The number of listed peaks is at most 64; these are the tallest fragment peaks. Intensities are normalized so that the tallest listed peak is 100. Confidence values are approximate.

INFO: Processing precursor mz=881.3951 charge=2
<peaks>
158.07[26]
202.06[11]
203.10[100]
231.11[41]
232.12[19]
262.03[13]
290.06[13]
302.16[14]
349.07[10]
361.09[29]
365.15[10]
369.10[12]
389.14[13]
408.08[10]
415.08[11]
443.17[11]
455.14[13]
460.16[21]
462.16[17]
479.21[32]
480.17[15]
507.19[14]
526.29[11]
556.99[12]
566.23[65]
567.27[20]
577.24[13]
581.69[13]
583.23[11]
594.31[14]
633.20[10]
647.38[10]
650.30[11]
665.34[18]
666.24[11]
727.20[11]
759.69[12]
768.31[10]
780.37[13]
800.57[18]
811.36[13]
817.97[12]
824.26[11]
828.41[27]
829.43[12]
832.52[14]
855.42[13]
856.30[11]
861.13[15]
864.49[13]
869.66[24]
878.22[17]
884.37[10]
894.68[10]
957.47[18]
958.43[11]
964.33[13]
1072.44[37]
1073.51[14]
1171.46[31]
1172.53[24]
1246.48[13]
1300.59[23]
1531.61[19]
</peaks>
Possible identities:
* MVAC(+57.02)EVDEYVSNFAK: 99%
Molecular formula: C76H116N18O26S2
Monoisotopic mass: 1760.7750 Da
Error: +0.4 ppm
Share of listed intensity explained: 49%
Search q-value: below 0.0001
From protein: Caffeoyl-CoA O-methyltransferase (Tery_2976, Q110E0)
Taxon: Trichodesmium erythraeum
Order not shown by the fragments: M1-V2, F13-K15
Interpreted peaks: 203.10 = a2 | 231.11 = b2 | 302.16 = b3 | 365.15 = y3 | 462.16 = b4 | 479.21 = y4 | 566.23 = y5 | 567.27 = y5 M+1 | 647.38 = y6-H2O | 665.34 = y6 | 811.36 = y7-NH3 | 828.41 = y7 | 829.43 = y7 M+1 | 957.47 = y8 | 958.43 = y8 M+1 | 1072.44 = y9 | 1073.51 = y9 M+1 | 1171.46 = y10 | 1172.53 = y10 M+1 | 1300.59 = y11 | 1531.61 = y13

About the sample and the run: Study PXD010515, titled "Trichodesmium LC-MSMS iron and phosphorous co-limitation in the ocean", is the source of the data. Origin (species): Trichodesmium erythraeum IMS101. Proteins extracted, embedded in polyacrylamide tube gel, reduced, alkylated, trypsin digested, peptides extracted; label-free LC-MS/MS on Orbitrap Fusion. Sample conditions: strain: IMS101. Digestion protease: trypsin. Instrument for these spectra: Orbitrap Fusion. The fragment scans are low resolution (about ±0.5 m/z).